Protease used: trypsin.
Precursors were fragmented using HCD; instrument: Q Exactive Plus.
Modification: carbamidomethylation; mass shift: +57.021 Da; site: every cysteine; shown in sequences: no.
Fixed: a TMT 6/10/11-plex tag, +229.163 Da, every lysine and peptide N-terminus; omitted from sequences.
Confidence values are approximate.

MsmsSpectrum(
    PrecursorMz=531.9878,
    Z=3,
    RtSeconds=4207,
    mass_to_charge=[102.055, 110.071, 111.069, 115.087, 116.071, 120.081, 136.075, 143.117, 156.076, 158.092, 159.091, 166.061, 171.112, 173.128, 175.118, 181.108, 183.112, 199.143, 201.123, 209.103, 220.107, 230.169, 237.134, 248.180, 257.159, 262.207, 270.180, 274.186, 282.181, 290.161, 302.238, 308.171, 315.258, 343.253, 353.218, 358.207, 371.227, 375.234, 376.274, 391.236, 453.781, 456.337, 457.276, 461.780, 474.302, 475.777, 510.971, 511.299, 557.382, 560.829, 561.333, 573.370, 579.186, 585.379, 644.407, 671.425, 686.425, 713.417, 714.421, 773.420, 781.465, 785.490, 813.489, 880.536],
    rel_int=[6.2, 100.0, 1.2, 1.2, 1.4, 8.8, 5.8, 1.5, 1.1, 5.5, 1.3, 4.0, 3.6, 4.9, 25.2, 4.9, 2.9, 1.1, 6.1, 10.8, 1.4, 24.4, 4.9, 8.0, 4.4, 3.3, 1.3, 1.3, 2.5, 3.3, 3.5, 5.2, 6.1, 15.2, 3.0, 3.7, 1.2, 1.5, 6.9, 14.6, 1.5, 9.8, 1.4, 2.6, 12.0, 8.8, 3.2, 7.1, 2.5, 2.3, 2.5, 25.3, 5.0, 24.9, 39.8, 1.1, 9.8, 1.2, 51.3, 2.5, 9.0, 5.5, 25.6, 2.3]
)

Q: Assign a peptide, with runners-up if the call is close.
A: LIEEVHAVVTVR (confidence 99%)

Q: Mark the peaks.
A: 102.055 is imm(E), 110.071 is imm(H), 143.117 is int(AV-CO), 158.092 is y(1)-NH3, 171.112 is int(AV), 173.128 is int(VT-CO), 175.118 is y(1), 181.108 is int(HA-CO), 183.112 is int(VT-H2O), 199.143 is int(VV), 201.123 is int(VT), 209.103 is int(HA), 230.169 is whole tag, 237.134 is int(VH), 257.159 is y(2)-NH3, 270.180 is int(AVV), 274.186 is y(2), 308.171 is int(VHA), 315.258 is a(1), 343.253 is b(1), 358.207 is y(3)-NH3, 371.227 is int(AVVT), 375.234 is y(3), 391.236 is y(7) 2+, 456.337 is b(2), 457.276 is y(4)-NH3, 474.302 is y(4), 475.777 is b(6) 2+, 511.299 is b(7) 2+, 557.382 is a(3), 560.829 is b(8) 2+, 561.333 is b(8) 2+ M+1, 573.370 is y(5), 585.379 is b(3), 644.407 is y(6), 686.425 is a(4), 714.421 is b(4), 781.465 is y(7), 785.490 is a(5), 813.489 is b(5), 880.536 is y(8)

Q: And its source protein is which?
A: AP-2 complex subunit sigma (Ap2s1, P62743), residues 31 to 42.

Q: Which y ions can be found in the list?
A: y1, y2, y3, y4, y5, y6, y7 and y8.

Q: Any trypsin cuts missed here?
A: Zero missed sites.